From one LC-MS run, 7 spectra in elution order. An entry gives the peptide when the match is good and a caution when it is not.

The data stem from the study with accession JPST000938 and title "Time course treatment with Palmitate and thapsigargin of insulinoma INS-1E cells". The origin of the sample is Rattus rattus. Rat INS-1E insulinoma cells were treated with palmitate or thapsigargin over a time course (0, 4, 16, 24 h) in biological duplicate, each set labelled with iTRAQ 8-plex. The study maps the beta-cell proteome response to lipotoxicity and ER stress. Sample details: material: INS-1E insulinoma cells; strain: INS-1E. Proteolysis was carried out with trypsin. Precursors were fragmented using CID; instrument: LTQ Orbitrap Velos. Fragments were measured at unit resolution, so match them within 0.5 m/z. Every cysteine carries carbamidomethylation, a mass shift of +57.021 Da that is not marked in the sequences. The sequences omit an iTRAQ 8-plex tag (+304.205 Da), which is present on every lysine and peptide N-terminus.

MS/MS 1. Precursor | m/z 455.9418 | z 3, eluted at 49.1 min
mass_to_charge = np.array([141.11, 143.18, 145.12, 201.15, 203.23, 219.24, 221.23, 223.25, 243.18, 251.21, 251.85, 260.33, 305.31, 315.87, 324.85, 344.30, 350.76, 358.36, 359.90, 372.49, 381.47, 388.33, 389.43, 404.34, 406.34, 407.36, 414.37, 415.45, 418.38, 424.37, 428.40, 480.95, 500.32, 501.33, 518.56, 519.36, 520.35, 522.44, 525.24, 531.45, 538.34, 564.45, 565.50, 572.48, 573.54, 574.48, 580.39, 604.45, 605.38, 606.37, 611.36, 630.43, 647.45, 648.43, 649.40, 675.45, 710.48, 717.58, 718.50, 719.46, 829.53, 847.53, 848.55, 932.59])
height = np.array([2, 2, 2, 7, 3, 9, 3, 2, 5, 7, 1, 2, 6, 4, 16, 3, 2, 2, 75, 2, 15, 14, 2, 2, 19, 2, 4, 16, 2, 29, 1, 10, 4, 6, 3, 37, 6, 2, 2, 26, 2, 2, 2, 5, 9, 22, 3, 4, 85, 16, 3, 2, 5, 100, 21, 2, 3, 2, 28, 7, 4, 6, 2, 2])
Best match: TIELD[Dehydrated]GK
Reliability: strong
Modified residues: dehydration on D5
What each peak is: 324.85 = b3²⁺; 359.90 = y4²⁺; 381.47 = b4²⁺; 406.34 = b1; 407.36 = b1+i; 415.45 = y5-H2O²⁺; 424.37 = y5²⁺; 480.95 = y6²⁺; 501.33 = b2-H2O; 519.36 = b2; 520.35 = b2+i; 605.38 = y3; 606.37 = y3+i; 630.43 = b3-H2O; 648.43 = b3; 649.40 = b3+i; 718.50 = y4; 719.46 = y4+i; 829.53 = y5-H2O; 847.53 = y5; 848.55 = y5+i

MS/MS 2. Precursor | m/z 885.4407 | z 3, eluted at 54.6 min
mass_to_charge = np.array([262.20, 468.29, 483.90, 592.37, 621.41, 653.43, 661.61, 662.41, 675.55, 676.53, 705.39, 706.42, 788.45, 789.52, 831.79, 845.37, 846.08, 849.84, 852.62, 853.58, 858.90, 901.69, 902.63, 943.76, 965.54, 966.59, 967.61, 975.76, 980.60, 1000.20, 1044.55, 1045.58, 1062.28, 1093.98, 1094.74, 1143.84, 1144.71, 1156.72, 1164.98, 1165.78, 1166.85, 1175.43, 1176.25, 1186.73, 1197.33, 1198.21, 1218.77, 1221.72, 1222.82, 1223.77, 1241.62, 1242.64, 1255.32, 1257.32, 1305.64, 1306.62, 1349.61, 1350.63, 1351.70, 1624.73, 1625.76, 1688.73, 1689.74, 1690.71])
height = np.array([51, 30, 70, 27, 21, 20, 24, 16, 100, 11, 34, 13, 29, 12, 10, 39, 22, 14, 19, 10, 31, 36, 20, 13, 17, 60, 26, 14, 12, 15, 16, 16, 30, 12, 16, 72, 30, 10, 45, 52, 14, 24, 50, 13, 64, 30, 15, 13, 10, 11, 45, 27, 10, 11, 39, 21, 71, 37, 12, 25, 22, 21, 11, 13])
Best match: YLNRDPTGQPGGELM[Oxidation]LGGTDSR
Reliability: very strong
Modified residues: oxidation on M15
What each peak is: 262.20 = y2; 468.29 = b1; 483.90 = b5²⁺; 592.37 = y6; 653.43 = y13²⁺; 675.55 = b9²⁺; 705.39 = y7; 706.42 = y7+i; 845.37 = b13²⁺ or y17²⁺; 965.54 = y9; 966.59 = b5; 967.61 = b5+i; 975.76 = b15²⁺; 980.60 = y19²⁺; 1045.58 = b6-H2O; 1093.98 = y21²⁺; 1197.33 = b20²⁺; 1221.72 = b8; 1222.82 = b8+i; 1305.64 = y13; 1306.62 = y13+i; 1349.61 = b9; 1350.63 = b9+i; 1688.73 = y17; 1689.74 = y17+i

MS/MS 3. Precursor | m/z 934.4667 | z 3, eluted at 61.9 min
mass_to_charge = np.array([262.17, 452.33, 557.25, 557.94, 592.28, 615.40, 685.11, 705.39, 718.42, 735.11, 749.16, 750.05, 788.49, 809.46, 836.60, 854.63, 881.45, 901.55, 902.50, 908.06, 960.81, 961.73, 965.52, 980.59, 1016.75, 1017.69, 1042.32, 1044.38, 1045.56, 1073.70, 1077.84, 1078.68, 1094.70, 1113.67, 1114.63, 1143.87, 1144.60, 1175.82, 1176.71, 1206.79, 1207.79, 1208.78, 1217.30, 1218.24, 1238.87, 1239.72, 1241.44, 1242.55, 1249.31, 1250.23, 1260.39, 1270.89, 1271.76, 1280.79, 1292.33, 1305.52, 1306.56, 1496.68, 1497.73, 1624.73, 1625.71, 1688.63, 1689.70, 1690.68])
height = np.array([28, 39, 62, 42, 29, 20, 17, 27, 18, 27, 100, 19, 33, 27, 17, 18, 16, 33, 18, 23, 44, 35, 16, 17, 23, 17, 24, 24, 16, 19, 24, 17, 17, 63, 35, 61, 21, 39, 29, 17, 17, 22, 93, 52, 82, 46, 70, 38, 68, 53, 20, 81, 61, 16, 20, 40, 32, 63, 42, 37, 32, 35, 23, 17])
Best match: FYLNRDPTGQPGGELM[Oxidation]LGGTDSR
Reliability: very strong
Modified residues: oxidation on M16
What each peak is: 262.17 = y2; 452.33 = b1; 557.25 = b6²⁺; 592.28 = y6; 615.40 = b2; 685.11 = b9²⁺; 705.39 = y7; 749.16 = b10²⁺; 788.49 = b11-H2O²⁺; 854.63 = b13²⁺; 965.52 = y9; 980.59 = y19²⁺; 1113.67 = b6; 1114.63 = b6+i; 1175.82 = y22²⁺; 1270.89 = b21²⁺; 1305.52 = y13; 1306.56 = y13+i; 1496.68 = b10; 1497.73 = b10+i; 1688.63 = y17; 1689.70 = y17+i

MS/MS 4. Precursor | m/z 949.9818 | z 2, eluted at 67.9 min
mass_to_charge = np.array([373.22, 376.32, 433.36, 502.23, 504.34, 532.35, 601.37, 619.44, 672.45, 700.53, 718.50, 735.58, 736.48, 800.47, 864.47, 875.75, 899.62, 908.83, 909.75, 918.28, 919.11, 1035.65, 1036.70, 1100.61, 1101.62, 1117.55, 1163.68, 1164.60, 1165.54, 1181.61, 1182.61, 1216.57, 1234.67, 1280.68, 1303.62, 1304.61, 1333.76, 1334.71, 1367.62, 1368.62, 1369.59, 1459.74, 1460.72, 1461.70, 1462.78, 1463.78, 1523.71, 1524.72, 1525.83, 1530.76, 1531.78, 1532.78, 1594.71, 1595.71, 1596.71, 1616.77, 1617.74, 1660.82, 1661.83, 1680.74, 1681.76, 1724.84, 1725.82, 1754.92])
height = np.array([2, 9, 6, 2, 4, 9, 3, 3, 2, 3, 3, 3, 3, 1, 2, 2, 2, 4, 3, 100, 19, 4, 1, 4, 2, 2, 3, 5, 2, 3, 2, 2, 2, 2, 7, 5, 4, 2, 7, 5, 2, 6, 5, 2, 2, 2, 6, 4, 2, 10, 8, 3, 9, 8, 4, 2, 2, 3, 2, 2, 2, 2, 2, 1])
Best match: AGVSVW[Dioxidation]VQAVEM[Oxidation]DR
Reliability: strong
Modified residues: dioxidation on W6 and oxidation on M12
What each peak is: 376.32 = b1; 433.36 = b2; 504.34 = a3; 532.35 = b3; 601.37 = b4-H2O; 619.44 = b4; 700.53 = b5-H2O; 718.50 = b5; 864.47 = y7; 1035.65 = b7; 1036.70 = b7+i; 1163.68 = b8; 1164.60 = y9-NH3; 1165.54 = y9-NH3+i; 1181.61 = y9; 1182.61 = y9+i; 1234.67 = b9; 1333.76 = b10; 1334.71 = b10+i; 1367.62 = y11; 1368.62 = y11+i; 1462.78 = b11; 1463.78 = b11+i; 1523.71 = y13; 1524.72 = y13+i; 1724.84 = b13; 1725.82 = b13+i

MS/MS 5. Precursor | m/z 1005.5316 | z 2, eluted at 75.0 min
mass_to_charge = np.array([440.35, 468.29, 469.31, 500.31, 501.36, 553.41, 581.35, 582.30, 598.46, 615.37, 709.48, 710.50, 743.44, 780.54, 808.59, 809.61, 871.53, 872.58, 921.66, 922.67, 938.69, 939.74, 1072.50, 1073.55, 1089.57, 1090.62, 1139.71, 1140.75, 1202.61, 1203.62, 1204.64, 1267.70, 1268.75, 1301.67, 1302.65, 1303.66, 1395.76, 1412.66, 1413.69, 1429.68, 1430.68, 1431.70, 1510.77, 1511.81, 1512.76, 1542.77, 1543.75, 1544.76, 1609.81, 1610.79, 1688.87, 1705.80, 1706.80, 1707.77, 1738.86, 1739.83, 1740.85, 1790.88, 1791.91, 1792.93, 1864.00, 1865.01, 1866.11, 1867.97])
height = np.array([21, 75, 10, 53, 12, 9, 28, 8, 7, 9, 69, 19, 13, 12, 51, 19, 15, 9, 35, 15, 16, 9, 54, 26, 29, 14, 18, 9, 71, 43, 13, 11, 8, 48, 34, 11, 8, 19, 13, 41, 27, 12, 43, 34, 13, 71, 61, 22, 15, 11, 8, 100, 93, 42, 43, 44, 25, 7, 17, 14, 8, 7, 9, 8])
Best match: YLQVLW[Dioxidation]QQDVEPR
Reliability: strong
Modified residues: dioxidation on W6
What each peak is: 440.35 = a1; 468.29 = b1; 469.31 = b1+i; 500.31 = y4; 501.36 = y4+i; 553.41 = a2; 581.35 = b2; 582.30 = b2+i; 598.46 = y5-NH3; 615.37 = y5; 709.48 = b3; 710.50 = b3+i; 743.44 = y6; 780.54 = a4; 808.59 = b4; 809.61 = b4+i; 871.53 = y7; 872.58 = y7+i; 921.66 = b5; 922.67 = b5+i; 1072.50 = y8-NH3; 1073.55 = y8-NH3+i; 1089.57 = y8; 1090.62 = y8+i; 1139.71 = b6; 1140.75 = b6+i; 1202.61 = y9; 1203.62 = y9+i; 1267.70 = b7; 1268.75 = b7+i; 1301.67 = y10; 1302.65 = y10+i; 1395.76 = b8; 1412.66 = y11-NH3; 1413.69 = y11-NH3+i; 1429.68 = y11; 1430.68 = y11+i; 1510.77 = b9; 1511.81 = b9+i; 1542.77 = y12; 1543.75 = y12+i; 1609.81 = b10; 1610.79 = b10+i; 1738.86 = b11; 1739.83 = b11+i

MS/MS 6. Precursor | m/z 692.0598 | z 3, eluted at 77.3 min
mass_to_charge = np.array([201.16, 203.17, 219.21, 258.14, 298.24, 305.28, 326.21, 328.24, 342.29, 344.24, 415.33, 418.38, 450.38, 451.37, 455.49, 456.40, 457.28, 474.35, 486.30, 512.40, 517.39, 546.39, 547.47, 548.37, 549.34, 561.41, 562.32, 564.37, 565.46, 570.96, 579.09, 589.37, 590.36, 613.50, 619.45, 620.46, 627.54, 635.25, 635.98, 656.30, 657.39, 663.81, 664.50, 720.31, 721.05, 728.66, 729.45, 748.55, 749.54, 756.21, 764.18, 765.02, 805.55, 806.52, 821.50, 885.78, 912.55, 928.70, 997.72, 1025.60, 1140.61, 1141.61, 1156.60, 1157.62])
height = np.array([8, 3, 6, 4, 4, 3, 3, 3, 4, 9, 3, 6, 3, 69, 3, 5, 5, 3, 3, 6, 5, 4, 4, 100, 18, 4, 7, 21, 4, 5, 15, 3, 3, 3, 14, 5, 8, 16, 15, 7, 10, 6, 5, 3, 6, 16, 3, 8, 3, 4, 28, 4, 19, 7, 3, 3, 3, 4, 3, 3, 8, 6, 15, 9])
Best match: IVM[Dioxidation]FTIDIGEAPK
Reliability: moderate
What each peak is: 418.38 = b1; 451.37 = y1; 548.37 = y2; 549.34 = y2+i; 579.09 = b7²⁺; 619.45 = y3; 620.46 = y3+i; 635.25 = b8²⁺; 728.66 = b10²⁺; 748.55 = y4; 749.54 = y4+i; 764.18 = b11²⁺; 805.55 = y5; 806.52 = y5+i; 928.70 = b5; 1156.60 = b7; 1157.62 = b7+i

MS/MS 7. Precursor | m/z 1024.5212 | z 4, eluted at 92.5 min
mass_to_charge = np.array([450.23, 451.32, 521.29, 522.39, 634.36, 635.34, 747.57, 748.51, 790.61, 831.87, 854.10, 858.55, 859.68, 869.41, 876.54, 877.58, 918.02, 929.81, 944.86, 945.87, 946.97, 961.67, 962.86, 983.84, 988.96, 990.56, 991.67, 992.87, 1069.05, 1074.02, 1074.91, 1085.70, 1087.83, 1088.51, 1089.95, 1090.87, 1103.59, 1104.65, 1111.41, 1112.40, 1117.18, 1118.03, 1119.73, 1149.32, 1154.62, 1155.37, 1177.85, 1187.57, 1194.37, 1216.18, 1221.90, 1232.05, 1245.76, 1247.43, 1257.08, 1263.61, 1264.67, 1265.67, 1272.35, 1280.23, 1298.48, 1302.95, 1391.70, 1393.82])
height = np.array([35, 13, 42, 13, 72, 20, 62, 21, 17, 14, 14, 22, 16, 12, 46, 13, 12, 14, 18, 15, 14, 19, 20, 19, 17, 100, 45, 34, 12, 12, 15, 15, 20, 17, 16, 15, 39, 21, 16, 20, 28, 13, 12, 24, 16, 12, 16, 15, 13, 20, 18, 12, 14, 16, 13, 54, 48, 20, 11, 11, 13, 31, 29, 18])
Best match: M[Oxidation]M[Dioxidation]EEVEKLCDRLELASLQCLNEILASSTR
Reliability: very weak
What each peak is: 450.23 = y4; 451.32 = y4+i; 521.29 = y5; 522.39 = y5+i; 634.36 = y6; 635.34 = y6+i; 747.57 = y7; 748.51 = y7+i; 831.87 = y15²⁺; 876.54 = y8; 877.58 = y8+i; 961.67 = b10²⁺; 990.56 = y9; 991.67 = y9+i; 1087.83 = y19²⁺; 1103.59 = y10; 1104.65 = y10+i; 1216.18 = y21-H2O²⁺ or b25³⁺; 1263.61 = y11; 1264.67 = y11+i; 1391.70 = y12